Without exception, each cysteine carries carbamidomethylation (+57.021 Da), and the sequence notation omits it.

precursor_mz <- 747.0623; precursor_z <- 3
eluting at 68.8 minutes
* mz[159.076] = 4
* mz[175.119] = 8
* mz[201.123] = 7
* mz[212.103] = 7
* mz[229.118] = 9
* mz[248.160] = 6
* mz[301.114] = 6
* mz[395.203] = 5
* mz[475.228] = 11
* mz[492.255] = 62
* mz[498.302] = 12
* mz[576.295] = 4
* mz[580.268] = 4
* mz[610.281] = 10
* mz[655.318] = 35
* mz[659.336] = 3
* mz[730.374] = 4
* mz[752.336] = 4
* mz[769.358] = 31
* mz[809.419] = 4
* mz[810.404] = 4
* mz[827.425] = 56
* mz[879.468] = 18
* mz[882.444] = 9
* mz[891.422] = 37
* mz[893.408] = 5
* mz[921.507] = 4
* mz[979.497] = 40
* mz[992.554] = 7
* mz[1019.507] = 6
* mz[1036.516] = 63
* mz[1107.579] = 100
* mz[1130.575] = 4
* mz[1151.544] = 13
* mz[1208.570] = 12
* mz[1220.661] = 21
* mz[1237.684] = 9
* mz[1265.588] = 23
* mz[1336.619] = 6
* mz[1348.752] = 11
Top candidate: VELRPPTQADLKPAM[+15.9949]EQATK [0.90]
Formula: C96H163N27O32S
Precursor error: -1.2 ppm
Intensity explained: 44%
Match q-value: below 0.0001
Taxon: Schistosoma mansoni
Measured neutral mass: 2238.165 Da
Peaks accounted for: 201.123 a2; 229.118 b2; 248.160 y2; 498.302 b4; 576.295 y5; 610.281 PPTQAD internal; 659.336 y6-CH4SO; 730.374 y7-CH4SO; 827.425 y8-CH4SO; 891.422 y8; 921.507 b8; 992.554 b9; 1019.507 y9; 1107.579 b10; 1220.661 b11; 1348.752 b12
Likely co-fragmented peptide: ASAGGDGPLNYPGYR, charge 2, m/z 747.85; its peaks: 159.076 b2; 175.119 y1; 395.203 y3; 492.255 y4; 655.318 y5; 769.358 y6; 882.444 y7; 979.497 y8; 1036.516 y9; 1151.544 y10; 1208.570 y11; 1265.588 y12; 1336.619 y13

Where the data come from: The biological source of the sample is Schistosoma mansoni. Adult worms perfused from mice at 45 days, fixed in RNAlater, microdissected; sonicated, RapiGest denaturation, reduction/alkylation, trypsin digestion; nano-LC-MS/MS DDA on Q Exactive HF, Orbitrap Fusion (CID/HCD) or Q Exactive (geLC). Conditions of this sample: material: male head; time: adult, 45 days after mouse infection; sex: male. Proteins were digested with trypsin.